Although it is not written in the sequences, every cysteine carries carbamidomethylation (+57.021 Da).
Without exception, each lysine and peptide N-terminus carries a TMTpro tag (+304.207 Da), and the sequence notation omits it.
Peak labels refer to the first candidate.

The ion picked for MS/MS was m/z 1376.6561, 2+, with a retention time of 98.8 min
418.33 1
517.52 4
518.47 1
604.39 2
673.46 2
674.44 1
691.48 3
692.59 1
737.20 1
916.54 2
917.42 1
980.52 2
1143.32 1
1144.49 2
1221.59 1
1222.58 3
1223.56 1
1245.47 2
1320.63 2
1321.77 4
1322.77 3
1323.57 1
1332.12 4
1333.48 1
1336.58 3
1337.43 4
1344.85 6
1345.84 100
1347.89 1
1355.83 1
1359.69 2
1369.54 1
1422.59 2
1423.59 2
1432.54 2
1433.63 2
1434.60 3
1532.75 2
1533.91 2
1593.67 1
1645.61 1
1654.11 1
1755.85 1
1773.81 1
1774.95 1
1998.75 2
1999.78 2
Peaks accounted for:
mz,ion
517.52,b2
691.48,b4
604.39,b3
673.46,b4-H2O
518.47,b2 isotope
692.59,b4 isotope
674.44,b4-H2O isotope
Matches:
1. LVSSPCCIVTSTYGWTANM[+15.9949]ER (prob. 0.90)
Molecular formula: C111[13C]7H187N29[15N]2O38S3; Error: -0.5 ppm; Cleavages seen: 3 of 20; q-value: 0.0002; Measured neutral mass: 2751.298 Da

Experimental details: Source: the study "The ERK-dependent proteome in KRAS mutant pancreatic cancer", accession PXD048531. The sample was sourced from Homo sapiens. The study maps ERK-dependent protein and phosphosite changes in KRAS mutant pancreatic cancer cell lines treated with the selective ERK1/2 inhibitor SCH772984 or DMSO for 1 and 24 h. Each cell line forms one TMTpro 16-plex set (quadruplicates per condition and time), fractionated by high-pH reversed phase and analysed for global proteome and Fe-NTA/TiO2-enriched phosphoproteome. Digestion: trypsin. Acquisition: CID on Orbitrap Fusion Lumos. Expect fragment mass errors of up to 0.5 m/z.